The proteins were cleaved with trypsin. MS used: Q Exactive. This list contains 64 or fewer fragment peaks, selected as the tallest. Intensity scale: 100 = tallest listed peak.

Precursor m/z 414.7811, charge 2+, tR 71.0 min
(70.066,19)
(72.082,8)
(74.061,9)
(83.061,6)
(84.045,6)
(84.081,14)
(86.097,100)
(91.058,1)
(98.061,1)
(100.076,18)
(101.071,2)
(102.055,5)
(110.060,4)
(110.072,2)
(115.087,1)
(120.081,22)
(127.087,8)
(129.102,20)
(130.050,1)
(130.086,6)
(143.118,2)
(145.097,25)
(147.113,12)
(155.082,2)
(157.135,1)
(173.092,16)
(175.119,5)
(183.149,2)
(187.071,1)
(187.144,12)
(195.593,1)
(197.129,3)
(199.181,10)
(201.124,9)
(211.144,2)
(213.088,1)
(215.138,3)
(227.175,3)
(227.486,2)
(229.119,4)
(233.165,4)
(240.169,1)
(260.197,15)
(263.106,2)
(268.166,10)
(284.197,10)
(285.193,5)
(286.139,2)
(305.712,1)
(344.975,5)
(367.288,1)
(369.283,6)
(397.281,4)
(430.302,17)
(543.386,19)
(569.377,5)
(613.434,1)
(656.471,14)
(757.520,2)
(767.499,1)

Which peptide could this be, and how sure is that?
ATLLGILK (prob. 99%)

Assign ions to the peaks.
74.061,imm T
84.081,imm K-NH3
86.097,imm L/I
129.102,y1-H2O
130.086,y1-NH3
145.097,a2
147.113,y1
155.082,b2-H2O
173.092,b2
187.144,internal-TL-CO
197.129,internal-TL-H2O
199.181,internal-LL-CO
215.138,internal-TL
227.175,internal-LL
260.197,y2
268.166,b3-H2O
284.197,internal-LLG
397.281,internal-LLGI
430.302,y4
543.386,y5
656.471,y6
757.520,y7

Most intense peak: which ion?
Peak m/z 86.097 -> imm L/I: the immonium ion of leucine or isoleucine.

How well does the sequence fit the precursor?
-0.5 ppm, based on a calculated m/z of 414.7813.

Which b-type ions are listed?
b2.